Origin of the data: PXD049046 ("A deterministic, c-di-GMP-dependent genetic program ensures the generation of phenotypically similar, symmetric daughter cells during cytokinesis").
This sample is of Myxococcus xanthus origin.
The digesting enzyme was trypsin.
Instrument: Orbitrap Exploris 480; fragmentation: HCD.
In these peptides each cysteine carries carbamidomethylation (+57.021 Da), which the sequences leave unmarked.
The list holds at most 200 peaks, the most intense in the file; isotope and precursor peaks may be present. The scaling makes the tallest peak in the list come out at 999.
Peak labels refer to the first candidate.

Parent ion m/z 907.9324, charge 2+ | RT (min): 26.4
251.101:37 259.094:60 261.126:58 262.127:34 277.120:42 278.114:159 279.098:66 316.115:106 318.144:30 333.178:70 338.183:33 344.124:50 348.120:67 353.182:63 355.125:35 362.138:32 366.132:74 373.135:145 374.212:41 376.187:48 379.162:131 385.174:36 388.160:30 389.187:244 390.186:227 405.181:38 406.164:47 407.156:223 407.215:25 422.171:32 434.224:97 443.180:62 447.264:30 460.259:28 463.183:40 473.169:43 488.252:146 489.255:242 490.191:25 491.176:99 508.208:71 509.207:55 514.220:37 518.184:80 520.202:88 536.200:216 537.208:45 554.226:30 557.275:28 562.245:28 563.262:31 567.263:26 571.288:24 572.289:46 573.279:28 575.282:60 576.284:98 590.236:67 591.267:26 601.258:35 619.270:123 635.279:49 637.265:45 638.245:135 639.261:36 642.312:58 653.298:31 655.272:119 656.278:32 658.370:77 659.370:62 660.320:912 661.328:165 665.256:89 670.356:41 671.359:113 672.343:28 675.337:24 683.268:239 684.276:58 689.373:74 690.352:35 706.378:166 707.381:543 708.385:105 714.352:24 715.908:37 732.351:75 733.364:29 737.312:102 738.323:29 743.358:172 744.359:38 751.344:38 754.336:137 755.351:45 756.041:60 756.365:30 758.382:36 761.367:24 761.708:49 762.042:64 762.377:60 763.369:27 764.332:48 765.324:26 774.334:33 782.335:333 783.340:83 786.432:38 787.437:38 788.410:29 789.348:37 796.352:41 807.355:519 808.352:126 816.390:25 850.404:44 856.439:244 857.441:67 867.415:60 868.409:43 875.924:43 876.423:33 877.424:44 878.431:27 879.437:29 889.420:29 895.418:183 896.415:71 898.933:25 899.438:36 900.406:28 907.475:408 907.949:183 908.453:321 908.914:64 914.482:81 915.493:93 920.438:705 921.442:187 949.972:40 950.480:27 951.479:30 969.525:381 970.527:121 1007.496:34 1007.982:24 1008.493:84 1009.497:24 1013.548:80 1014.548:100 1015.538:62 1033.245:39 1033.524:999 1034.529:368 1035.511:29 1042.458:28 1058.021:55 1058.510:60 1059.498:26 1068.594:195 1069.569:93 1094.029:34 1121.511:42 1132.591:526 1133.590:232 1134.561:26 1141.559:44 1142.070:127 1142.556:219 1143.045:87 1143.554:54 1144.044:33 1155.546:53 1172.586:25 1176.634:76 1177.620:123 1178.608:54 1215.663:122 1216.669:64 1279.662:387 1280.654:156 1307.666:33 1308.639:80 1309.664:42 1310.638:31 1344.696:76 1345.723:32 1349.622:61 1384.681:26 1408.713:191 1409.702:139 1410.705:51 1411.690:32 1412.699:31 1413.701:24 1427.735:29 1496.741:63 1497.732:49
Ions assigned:
333.178  y3 +DAK
434.224  y4 +T
563.262  y5 +E
660.320  y6 +P
807.355  y7 +M(ox)
920.438  y8 +I
1033.524  y9 +I
1132.591  y10 +V
1279.662  y11 +F
1408.713  y12 +E
278.114  b3 +YGG
407.156  b4 +E
536.200  b5 +E
683.268  b6 +F
782.335  b7 +V
895.418  b8 +I
1155.546  b10 +IM(ox)
642.312  y6-H2O
743.358  y7-CH4SO
789.348  y7-H2O
856.439  y8-CH4SO
969.525  y9-CH4SO
1068.594  y10-CH4SO
1215.663  y11-CH4SO
1344.696  y12-CH4SO
518.184  b5-H2O
665.256  b6-H2O
764.332  b7-H2O
379.162  a4
655.272  a6
754.336  a7
875.924  prec-CH4SO^2
259.094  internal-EE
261.126  internal-IM(ox)
277.120  internal-EF
316.115  internal-GEE
373.135  internal-GGEE
374.212  internal-IIM(ox)
376.187  internal-EFV
406.164  internal-EEF
443.180  internal-PETD
463.183  internal-GEEF
537.208  b5 13C
656.278  a6 13C
661.328  y6 13C
684.276  b6 13C
744.359  y7-CH4SO 13C
783.340  b7 13C
808.352  y7 13C
857.441  y8-CH4SO 13C
876.423  prec-CH4SO^2 13C
896.415  b8 13C
921.442  y8 13C
970.527  y9-CH4SO 13C
1034.529  y9 13C
1133.590  y10 13C
1216.669  y11-CH4SO 13C
Best hit: YGGEEFVIIM(ox)PETDAK - very strong
PTMs: oxidation on M10
Calculated mass: 1813.8444 Da
Error: +3.2 ppm
Explained intensity: 52%
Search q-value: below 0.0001
Neutral mass: 1813.850 Da
Order not shown by the fragments: Y1-G3, D14-K16